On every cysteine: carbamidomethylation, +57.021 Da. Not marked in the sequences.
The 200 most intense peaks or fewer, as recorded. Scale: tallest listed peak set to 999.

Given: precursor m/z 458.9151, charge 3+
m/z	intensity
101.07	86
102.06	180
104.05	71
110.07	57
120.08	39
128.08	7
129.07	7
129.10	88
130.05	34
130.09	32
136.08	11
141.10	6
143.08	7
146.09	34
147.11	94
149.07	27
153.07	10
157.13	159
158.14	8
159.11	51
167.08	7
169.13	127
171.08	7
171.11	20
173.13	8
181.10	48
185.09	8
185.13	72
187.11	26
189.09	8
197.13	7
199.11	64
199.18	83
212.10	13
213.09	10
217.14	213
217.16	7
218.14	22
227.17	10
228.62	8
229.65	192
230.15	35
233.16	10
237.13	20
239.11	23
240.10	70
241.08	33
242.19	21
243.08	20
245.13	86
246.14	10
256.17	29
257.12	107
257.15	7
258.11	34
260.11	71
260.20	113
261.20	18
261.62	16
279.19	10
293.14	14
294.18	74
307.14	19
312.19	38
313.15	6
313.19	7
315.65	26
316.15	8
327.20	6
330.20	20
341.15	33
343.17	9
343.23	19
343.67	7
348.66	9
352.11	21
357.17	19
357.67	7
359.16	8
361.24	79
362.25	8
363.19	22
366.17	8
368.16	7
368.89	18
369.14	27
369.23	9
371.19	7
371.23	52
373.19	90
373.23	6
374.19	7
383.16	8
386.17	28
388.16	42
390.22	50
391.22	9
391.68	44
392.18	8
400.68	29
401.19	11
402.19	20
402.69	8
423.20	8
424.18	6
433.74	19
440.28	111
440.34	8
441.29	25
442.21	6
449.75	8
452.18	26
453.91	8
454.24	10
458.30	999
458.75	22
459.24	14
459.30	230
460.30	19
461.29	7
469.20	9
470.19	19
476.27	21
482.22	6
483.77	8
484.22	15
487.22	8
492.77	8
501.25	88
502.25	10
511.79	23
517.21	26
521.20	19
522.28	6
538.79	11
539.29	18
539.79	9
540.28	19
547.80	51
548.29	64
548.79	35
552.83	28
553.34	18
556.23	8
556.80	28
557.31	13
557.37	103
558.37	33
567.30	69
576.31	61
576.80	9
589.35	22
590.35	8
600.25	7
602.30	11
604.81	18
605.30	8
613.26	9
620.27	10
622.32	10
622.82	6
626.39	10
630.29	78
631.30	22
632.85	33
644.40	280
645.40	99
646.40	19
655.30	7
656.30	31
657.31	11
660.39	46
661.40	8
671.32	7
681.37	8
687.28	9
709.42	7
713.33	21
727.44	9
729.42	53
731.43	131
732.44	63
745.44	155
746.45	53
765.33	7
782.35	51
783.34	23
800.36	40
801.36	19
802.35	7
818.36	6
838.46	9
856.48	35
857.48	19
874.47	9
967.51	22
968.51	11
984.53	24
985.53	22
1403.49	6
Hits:
1. IMQQETSVPTLK 0.99
Precursor mass error: +0.7 ppm
Bond coverage: 10 of 11
Protein match: FMR1-interacting protein NUFIP2 (NUFIP2, Q7Z417)
Organism: Homo sapiens
Order not shown by the fragments: I1-M2
Peak labels:
101.07,imm. Q
102.06,imm. E
104.05,imm. M
129.10,y1-H2O
130.09,y1-NH3
147.11,y1
217.14,a2
218.14,a2 isotope
229.65,y4++
230.15,y4++ isotope
242.19,y2-H2O
245.13,b2
246.14,b2 isotope
260.20,y2
261.20,y2 isotope
279.19,y5++
294.18,internal PTL-H2O
312.19,internal PTL
341.15,internal QET-H2O
343.23,y3-H2O
359.16,internal QET
361.24,y3
362.25,y3 isotope
368.16,internal QQE-H2O
373.19,b3
373.23,y7++
374.19,b3 isotope
386.17,internal QQE
388.16,internal MQQ
440.28,y4-H2O
441.29,y4-H2O isotope
484.22,b4-NH3
487.22,internal QQET
492.77,y9-H2O++
501.25,b4
502.25,b4 isotope
517.21,internal MQQE
556.80,y10-H2O++
557.37,y5
558.37,y5 isotope
602.30,a5
613.26,b5-NH3
622.32,y11-H2O++
622.82,y11-H2O++ isotope
626.39,y6-H2O
630.29,b5
631.30,b5 isotope
644.40,y6
645.40,y6 isotope
646.40,y6 2nd isotope
713.33,b6-H2O
727.44,y7-H2O
745.44,y7
746.45,y7 isotope
800.36,b7-H2O
801.36,b7-H2O isotope
856.48,y8-H2O
857.48,y8-H2O isotope
984.53,y9-H2O
985.53,y9-H2O isotope

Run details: Sample species: Homo sapiens. Conditions of this sample: strain: U2OS; treatment: untreated; time: 0 h; extract: His10-SUMO-2 conjugate purification (denaturing). Protease for the digest: trypsin. Fragmented by HCD.